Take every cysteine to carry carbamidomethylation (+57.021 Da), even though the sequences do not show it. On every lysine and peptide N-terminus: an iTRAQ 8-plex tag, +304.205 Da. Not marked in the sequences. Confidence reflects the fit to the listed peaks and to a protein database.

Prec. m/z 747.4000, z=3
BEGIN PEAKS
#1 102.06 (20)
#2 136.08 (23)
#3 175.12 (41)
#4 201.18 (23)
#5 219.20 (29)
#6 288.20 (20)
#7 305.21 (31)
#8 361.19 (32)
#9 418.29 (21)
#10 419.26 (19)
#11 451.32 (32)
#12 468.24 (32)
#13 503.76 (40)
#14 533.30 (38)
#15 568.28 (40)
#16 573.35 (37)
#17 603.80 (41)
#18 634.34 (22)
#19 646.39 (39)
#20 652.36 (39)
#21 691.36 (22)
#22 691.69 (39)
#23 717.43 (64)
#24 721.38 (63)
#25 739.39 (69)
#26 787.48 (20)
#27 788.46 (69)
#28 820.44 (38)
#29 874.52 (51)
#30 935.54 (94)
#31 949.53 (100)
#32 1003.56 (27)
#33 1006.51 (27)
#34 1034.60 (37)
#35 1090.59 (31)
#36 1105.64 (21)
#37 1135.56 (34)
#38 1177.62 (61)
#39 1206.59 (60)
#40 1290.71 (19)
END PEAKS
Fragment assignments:
  175.12 y1
  288.20 y2
  533.30 y5
  646.39 y6
  717.43 y7
  788.46 y8
  935.54 y9
  1034.60 y10
  1105.64 y11
  419.26 b1
  634.34 b3
  721.38 b4
  820.44 b5
  1006.51 b7
  1135.56 b8
  1206.59 b9
  102.06 Imm-E
Candidate peptides:
1. NSQSVDAEAVFAAITSGLR | 99%
Modifications: only the fixed ones
Molecular formula: C89[13C]7H158N27[15N]O33
Calculated mass: 2239.1751 Da
Precursor mass error: +1.4 ppm
Bonds covered: 14 of 18
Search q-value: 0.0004
From protein: Adenosine deaminase (PHATRDRAFT_3559, B7GDP9)
Protein positions: 112-130
Neutral mass: 2239.178 Da
Order not shown by the fragments: S2-Q3, D6-A7, T15-G17

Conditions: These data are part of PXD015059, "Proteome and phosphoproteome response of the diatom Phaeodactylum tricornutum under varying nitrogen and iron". This sample is of Phaeodactylum tricornutum origin. The sample: material: cells. Cleaved with trypsin. MS instrument: LTQ Orbitrap Velos.